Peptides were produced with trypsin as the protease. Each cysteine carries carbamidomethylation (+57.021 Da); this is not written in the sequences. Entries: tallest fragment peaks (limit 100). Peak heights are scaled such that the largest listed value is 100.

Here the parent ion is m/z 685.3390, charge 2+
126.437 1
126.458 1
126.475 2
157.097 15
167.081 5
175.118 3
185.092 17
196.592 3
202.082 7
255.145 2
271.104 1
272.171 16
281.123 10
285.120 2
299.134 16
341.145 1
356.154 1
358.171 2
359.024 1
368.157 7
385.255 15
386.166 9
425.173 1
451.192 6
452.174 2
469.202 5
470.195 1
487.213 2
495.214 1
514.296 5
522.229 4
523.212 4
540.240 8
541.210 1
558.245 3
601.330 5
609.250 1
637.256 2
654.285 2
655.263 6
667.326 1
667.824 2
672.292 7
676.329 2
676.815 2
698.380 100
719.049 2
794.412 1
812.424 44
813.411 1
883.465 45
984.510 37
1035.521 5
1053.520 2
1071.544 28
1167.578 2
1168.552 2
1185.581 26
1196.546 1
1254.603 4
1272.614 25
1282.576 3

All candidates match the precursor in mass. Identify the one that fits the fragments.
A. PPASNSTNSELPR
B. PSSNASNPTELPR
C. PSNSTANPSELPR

Result: C, PSNSTANPSELPR. Matched b and y ions stand at 6 for A, 9 for B and 18 for C.

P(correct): 99%
What each peak is:
175.118  y1+
272.171  y2+
385.255  y3+
514.296  y4+
601.330  y5+
698.380  y6+
812.424  y7+
883.465  y8+
984.510  y9+
1071.544  y10+
1185.581  y11+
1272.614  y12+
185.092  b2+
299.134  b3+
386.166  b4+
487.213  b5+
558.245  b6+
672.292  b7+
255.145  y2-NH3+
794.412  y7-H2O+
1167.578  y11-H2O+
1168.552  y11-NH3+
1254.603  y12-H2O+
167.081  b2-H2O+
281.123  b3-H2O+
368.157  b4-H2O+
469.202  b5-H2O+
540.240  b6-H2O+
654.285  b7-H2O+
655.263  b7-NH3+
157.097  a2+
358.171  a4+
676.329  precursor-H2O++
202.082  internal SN